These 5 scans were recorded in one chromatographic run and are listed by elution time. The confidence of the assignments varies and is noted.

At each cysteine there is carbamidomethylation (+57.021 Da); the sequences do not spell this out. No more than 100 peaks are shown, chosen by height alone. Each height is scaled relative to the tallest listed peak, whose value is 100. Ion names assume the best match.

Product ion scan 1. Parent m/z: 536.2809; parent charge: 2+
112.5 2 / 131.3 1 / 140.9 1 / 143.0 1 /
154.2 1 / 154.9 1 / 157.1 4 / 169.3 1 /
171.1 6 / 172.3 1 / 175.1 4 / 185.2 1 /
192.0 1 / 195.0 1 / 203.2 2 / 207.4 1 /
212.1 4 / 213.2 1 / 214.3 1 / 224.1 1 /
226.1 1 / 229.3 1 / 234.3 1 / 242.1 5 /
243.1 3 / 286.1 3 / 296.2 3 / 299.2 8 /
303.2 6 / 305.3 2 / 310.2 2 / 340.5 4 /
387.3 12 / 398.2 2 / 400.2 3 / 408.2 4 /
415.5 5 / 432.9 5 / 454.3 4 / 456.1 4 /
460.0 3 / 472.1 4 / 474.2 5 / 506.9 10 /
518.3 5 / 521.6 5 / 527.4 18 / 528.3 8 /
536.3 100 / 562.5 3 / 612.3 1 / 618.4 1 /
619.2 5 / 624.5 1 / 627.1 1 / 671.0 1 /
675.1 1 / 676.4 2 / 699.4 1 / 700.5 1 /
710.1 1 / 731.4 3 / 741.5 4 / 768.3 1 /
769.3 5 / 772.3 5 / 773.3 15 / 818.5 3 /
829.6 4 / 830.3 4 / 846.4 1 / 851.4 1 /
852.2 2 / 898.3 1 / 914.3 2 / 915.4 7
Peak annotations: y1-H2O (157.1), y1 (175.1), a2 (226.1), y2-NH3 (286.1), y2 (303.2), b4 (398.2), precursor-H2O²⁺ (527.4), a6 (612.3), y6 (731.4), b7 (769.3), y7 (818.5), y8 (915.4)
ID: RPSGELEQR
Reliability: high
Mods: none
Theoretical neutral mass: 1070.5469 Da

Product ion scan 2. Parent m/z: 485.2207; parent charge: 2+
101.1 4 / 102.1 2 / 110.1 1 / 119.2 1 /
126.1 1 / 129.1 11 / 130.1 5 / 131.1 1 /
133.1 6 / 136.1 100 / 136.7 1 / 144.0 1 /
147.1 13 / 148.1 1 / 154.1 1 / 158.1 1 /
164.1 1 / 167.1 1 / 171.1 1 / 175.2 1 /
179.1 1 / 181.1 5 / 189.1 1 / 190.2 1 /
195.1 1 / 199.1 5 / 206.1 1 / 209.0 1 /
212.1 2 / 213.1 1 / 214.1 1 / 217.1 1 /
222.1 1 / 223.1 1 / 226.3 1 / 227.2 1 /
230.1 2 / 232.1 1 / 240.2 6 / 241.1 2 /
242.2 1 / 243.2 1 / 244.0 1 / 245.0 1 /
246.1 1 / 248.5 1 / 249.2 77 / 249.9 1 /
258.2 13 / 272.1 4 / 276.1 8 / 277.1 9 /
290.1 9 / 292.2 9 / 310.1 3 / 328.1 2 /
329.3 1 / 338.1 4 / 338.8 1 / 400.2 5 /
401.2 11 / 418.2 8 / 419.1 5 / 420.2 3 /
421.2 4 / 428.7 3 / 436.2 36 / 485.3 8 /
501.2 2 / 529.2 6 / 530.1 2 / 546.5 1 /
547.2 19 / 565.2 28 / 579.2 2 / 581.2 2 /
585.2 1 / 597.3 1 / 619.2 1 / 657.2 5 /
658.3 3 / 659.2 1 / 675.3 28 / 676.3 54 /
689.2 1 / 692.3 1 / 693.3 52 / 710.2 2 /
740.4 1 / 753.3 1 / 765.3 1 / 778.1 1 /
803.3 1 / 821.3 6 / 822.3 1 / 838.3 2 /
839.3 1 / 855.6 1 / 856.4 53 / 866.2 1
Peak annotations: y1-H2O (129.1), imm(Y) (136.1), y1 (147.1), a2 (249.2), y2-H2O (258.2), y2 (276.1), b2 (277.1), y3-H2O (418.2), y6²⁺ (428.7), y3 (436.2), y4-H2O (547.2), y4 (565.2), y5-H2O (675.3), b5-H2O or y5-NH3 (676.3), y5 (693.3), y6 (856.4)
ID: LYQECEK
Reliability: high
Mods: only the fixed ones
Theoretical neutral mass: 968.4273 Da

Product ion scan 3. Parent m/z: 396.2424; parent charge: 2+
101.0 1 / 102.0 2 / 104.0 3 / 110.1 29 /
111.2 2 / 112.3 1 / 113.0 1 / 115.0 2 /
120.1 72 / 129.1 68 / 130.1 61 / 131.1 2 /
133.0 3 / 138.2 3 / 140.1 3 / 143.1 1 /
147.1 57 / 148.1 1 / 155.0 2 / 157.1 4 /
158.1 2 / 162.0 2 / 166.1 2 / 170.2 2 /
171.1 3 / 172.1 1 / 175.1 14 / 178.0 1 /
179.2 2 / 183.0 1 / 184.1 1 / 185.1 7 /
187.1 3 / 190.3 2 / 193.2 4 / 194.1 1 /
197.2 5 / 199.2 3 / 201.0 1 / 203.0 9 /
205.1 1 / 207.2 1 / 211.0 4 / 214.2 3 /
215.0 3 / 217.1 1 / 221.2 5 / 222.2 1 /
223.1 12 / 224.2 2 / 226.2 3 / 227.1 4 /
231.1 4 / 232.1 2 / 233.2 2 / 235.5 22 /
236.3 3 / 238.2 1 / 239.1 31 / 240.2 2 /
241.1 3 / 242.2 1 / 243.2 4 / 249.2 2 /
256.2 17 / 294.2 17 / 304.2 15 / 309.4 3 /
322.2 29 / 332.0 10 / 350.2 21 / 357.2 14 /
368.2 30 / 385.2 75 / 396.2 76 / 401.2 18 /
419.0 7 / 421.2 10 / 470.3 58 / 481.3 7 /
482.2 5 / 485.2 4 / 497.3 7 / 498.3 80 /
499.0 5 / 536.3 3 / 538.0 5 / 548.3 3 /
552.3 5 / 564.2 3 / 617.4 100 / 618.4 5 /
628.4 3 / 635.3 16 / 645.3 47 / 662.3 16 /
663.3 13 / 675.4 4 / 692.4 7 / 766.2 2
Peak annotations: nothing assigned
ID: unidentified

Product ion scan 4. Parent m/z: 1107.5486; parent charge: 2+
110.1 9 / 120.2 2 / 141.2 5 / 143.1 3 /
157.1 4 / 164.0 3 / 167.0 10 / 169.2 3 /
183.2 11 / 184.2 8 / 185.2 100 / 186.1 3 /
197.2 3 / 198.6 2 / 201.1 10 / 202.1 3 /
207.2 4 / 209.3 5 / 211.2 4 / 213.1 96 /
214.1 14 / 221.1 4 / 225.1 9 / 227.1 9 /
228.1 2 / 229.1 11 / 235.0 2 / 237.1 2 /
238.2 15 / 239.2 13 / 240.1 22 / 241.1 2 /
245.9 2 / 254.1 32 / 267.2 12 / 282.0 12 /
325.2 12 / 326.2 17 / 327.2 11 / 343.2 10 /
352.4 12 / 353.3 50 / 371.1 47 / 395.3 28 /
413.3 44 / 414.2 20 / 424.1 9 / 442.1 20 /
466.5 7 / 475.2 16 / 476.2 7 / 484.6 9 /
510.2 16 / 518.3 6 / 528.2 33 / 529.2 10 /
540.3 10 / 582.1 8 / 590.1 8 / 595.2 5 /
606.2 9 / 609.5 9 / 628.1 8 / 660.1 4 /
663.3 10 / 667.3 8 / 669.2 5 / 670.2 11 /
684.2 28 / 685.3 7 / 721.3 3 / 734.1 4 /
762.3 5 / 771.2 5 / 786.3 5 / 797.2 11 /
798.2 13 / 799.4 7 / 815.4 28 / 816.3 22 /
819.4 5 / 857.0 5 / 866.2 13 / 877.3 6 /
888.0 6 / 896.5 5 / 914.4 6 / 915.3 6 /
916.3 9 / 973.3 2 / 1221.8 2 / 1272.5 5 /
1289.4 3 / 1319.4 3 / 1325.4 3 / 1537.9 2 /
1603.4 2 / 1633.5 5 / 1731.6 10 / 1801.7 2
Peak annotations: nothing assigned
ID: no confident match

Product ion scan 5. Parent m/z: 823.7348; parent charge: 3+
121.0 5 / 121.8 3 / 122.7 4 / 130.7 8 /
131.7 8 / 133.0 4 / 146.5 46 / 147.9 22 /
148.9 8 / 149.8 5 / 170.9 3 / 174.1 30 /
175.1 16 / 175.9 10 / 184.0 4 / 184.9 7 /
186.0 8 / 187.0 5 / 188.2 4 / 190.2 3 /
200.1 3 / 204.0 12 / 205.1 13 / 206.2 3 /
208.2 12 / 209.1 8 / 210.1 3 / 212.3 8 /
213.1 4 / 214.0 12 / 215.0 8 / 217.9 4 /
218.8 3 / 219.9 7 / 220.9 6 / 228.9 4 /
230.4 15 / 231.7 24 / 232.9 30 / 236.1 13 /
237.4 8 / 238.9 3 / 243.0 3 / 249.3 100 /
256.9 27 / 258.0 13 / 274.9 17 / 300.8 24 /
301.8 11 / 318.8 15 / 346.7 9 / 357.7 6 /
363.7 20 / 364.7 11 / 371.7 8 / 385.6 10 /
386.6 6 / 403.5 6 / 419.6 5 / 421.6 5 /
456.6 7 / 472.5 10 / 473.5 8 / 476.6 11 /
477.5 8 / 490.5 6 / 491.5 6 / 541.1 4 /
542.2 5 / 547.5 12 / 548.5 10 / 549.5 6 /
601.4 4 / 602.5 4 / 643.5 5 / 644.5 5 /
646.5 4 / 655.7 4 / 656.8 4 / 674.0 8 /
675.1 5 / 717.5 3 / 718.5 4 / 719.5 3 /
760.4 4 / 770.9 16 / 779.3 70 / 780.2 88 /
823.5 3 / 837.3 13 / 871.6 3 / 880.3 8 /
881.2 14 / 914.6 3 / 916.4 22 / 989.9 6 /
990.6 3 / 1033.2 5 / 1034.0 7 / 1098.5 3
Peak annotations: nothing assigned
ID: none found

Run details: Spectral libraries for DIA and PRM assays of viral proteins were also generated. Proteins were proteolysed with trypsin. Data were collected on Orbitrap Fusion Lumos. Expect fragment mass errors of up to 0.5 m/z.